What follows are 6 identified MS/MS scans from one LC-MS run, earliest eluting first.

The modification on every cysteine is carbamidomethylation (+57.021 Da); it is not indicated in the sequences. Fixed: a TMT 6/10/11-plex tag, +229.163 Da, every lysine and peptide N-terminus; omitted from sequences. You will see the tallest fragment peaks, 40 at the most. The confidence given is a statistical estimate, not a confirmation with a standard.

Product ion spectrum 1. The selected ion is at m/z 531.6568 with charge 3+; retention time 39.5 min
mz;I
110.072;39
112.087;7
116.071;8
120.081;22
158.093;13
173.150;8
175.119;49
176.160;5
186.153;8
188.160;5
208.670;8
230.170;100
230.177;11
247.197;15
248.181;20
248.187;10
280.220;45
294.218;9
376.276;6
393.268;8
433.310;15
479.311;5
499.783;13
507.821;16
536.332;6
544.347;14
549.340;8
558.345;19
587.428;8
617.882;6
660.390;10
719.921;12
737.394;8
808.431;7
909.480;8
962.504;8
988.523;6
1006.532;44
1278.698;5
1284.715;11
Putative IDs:
1. KPTATGTFGVR - 0.99
PTMs: only the fixed ones
Molecular formula: C66[13C]8H123N17[15N]2O19
Monoisotopic mass: 1591.9452 Da
Order not fixed by the main ion series: F8-G9
Peak identities: {"imm(R-NH3)": 112.087, "imm(F)": 120.081, "y1-NH3": 158.093, "y1": 175.119, "cleaved tag": 230.170, "b1^2+": 294.218, "b3^2+": 393.268, "b5^2+": 479.311, "b6^2+": 507.821, "b7-H2O^2+": 549.340, "b7^2+": 558.345, "b1": 587.428, "b9^2+": 660.390, "y7": 737.394, "y8": 808.431, "y9": 909.480, "y10-H2O": 988.523, "y10": 1006.532}

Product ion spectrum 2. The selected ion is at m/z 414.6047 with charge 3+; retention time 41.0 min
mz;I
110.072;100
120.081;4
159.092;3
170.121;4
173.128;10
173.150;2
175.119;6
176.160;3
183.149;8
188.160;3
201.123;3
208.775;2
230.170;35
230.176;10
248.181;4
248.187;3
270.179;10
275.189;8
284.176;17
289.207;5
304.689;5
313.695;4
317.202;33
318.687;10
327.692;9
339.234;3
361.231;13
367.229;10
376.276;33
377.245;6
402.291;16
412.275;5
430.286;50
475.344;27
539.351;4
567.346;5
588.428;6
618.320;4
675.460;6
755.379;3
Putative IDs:
1. SLHSLVK - 0.99
PTMs: only the fixed ones
Molecular formula: C51[13C]8H102N12[15N]2O14
Monoisotopic mass: 1240.7909 Da
Order not fixed by the main ion series: none
Peak identities: {"imm(H)": 110.072, "internal SL-CO": 173.128, "internal SL": 201.123, "cleaved tag": 230.170, "b3^2+": 284.176, "a1": 289.207, "b1": 317.202, "b4-H2O^2+": 318.687, "b4^2+": 327.692, "y1": 376.276, "a2": 402.291, "b2-H2O": 412.275, "b2": 430.286, "y2": 475.344, "a3": 539.351, "b3": 567.346, "y3": 588.428, "y4": 675.460}

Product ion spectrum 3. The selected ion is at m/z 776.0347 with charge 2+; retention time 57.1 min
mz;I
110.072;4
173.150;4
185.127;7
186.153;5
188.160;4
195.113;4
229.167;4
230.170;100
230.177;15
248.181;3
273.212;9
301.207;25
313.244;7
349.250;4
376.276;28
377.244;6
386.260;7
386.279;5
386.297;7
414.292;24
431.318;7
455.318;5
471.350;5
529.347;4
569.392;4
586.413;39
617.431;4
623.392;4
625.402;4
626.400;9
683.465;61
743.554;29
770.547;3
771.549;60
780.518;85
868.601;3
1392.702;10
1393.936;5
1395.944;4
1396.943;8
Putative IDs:
1. ALKPPPIK - 0.99
PTMs: only the fixed ones
Molecular formula: C66[13C]12H134N13[15N]3O15
Monoisotopic mass: 1550.0528 Da
Order not fixed by the main ion series: P6-I7
Peak identities: {"internal PP": 195.113, "cleaved tag": 230.170, "a1": 273.212, "b1": 301.207, "y1": 376.276, "a2": 386.297, "b2": 414.292, "internal KP": 455.318, "y2-H2O": 471.350, "y6^2+": 569.392, "y3": 586.413, "y4": 683.465, "a3": 743.554, "b3": 771.549, "y5": 780.518, "b4": 868.601}

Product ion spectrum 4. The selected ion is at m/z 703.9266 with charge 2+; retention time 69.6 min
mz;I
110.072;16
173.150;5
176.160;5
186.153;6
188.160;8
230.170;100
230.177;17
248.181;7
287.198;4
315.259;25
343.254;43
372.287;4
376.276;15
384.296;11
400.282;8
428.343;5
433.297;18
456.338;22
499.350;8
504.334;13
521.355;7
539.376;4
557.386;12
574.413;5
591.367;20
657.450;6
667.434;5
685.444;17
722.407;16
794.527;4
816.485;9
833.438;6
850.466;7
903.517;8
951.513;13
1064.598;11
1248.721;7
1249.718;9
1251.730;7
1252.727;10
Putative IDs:
1. LLTQMSAGK - 0.99
PTMs: only the fixed ones
Molecular formula: C56[13C]8H113N13[15N]2O17S
Monoisotopic mass: 1405.8369 Da
Order not fixed by the main ion series: none
Peak identities: {"cleaved tag": 230.170, "a1": 315.259, "b1": 343.254, "y1": 376.276, "a2": 428.343, "y2": 433.297, "b2": 456.338, "y3": 504.334, "b3-H2O": 539.376, "b3": 557.386, "y4": 591.367, "a4": 657.450, "b4-H2O": 667.434, "b4": 685.444, "y5": 722.407, "b5": 816.485, "y6-NH3": 833.438, "y6": 850.466, "b6": 903.517, "y7": 951.513, "y8": 1064.598}

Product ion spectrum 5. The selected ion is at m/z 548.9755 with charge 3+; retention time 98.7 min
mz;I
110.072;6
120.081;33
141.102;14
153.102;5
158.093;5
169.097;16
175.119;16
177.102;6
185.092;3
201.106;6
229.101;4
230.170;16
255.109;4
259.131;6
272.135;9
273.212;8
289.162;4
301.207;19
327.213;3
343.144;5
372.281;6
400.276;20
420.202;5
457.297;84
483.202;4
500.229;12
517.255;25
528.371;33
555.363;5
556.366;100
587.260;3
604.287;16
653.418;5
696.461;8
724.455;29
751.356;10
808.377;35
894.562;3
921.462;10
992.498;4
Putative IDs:
1. AVGVPALGFSPMNR - 0.99
PTMs: only the fixed ones
Molecular formula: C71[13C]4H122N19[15N]O19S
Monoisotopic mass: 1643.9020 Da
Order not fixed by the main ion series: none
Peak identities: {"imm(F)": 120.081, "internal PA-CO": 141.102, "y1-NH3": 158.093, "internal PA": 169.097, "y1": 175.119, "internal SP": 185.092, "internal PM-CO": 201.106, "internal PM": 229.101, "cleaved tag": 230.170, "y4^2+": 259.131, "y2-NH3": 272.135, "a1": 273.212, "y2": 289.162, "b1": 301.207, "internal PMN": 343.144, "a2": 372.281, "b2": 400.276, "y3": 420.202, "b3": 457.297, "y4-NH3": 500.229, "y4": 517.255, "a4": 528.371, "b4": 556.366, "y5-NH3": 587.260, "y5": 604.287, "b5": 653.418, "a6": 696.461, "b6": 724.455, "y6": 751.356, "y7": 808.377, "b8": 894.562, "y8": 921.462, "y9": 992.498}

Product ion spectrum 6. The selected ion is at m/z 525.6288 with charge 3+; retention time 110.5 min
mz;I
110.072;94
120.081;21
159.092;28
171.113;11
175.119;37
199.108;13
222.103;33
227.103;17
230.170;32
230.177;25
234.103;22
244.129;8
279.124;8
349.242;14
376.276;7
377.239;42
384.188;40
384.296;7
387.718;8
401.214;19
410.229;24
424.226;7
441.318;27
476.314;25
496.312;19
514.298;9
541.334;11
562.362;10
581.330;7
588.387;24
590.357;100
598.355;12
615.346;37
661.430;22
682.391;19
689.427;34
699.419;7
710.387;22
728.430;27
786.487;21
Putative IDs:
1. FFWHLTLPER - 0.99
PTMs: only the fixed ones
Molecular formula: C75[13C]4H112N17[15N]O16
Monoisotopic mass: 1573.8608 Da
Order not fixed by the main ion series: F2-W3, P8-E9
Peak identities: {"imm(H)": 110.072, "imm(F)": 120.081, "imm(W)": 159.092, "y1": 175.119, "internal PE-CO": 199.108, "internal PE": 227.103, "cleaved tag": 230.170, "a1": 349.242, "b1": 377.239, "y3-NH3": 384.188, "y3": 401.214, "b4^2+": 424.226, "a2": 496.312, "y4": 514.298, "y5": 615.346, "a3": 682.391, "b3": 710.387, "y6": 728.430}

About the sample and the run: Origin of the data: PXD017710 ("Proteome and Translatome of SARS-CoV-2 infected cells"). The sample comes from Homo sapiens. Experimental condition: run type: fraction series; material: cells; fraction: 8. Peptides were produced with trypsin as the protease. Acquired on Q Exactive HF with HCD.